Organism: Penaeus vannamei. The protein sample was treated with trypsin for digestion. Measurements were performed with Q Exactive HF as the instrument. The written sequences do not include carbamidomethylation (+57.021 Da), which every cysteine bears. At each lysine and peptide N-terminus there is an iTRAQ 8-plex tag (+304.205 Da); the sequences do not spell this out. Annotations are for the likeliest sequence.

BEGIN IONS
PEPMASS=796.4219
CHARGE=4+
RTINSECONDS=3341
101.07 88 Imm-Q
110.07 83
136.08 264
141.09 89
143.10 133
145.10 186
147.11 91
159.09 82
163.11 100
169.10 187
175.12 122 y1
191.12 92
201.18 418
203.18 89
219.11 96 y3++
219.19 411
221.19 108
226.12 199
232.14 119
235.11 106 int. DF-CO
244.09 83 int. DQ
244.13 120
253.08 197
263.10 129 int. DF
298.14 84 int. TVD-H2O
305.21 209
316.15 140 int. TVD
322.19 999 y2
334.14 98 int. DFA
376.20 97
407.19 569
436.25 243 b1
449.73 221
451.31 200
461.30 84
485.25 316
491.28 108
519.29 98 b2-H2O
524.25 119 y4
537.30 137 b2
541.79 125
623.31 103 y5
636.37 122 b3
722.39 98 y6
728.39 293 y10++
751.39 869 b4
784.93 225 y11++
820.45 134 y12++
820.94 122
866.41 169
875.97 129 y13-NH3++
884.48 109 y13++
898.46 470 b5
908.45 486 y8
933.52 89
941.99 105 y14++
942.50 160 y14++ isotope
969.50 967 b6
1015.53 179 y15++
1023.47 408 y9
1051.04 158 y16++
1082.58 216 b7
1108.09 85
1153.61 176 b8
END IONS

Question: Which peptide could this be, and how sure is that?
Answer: MTVDFALAFDQAIKN(deam)GEVVSDFR - almost certain

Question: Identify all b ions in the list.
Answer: b1, b2, b3, b4, b5, b6, b7 and b8.